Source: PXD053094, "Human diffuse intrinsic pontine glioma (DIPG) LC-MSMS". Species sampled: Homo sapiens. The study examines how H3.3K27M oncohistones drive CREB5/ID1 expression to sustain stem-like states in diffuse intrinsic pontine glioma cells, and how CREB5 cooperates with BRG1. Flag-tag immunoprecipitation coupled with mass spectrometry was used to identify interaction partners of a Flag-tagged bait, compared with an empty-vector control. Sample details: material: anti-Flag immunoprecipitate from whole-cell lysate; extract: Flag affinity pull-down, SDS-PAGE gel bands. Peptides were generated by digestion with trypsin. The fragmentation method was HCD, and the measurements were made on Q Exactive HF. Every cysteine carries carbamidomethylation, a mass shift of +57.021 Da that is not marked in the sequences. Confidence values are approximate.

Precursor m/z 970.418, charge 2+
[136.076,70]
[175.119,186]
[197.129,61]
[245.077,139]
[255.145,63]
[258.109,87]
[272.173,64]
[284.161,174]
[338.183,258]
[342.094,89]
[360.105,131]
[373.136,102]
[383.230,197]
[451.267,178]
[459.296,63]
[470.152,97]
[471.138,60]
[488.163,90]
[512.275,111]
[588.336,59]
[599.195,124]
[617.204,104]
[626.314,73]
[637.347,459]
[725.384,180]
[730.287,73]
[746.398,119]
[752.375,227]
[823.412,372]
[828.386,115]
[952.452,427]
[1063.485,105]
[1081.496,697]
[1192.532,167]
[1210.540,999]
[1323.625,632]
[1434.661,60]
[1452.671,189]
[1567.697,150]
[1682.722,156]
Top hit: GAEDDELEEEADWIYR (confidence 0.99)
Modified residues: none
Elemental formula: C83H118N20O34
Share of listed intensity explained: 83%
Protein: Transcription elongation factor SPT6 (SUPT6H, Q7KZ85)
Residues the ladder does not order: G1-E3
Peak identities:
136.08: immonium Y
175.12: y1
245.08: ED internal
258.11: b3
338.18: y2
342.09: EDD-H2O internal
360.11: EDD internal
373.14: b4
451.27: y3
470.15: b5-H2O
488.16: b5
599.20: b6-H2O
617.20: b6
637.35: y4
730.29: b7
752.38: y5
823.41: y6
952.45: y7
1063.49: y8-H2O
1081.50: y8
1192.53: y9-H2O
1210.54: y9
1323.63: y10
1434.66: y11-H2O
1452.67: y11
1567.70: y12
1682.72: y13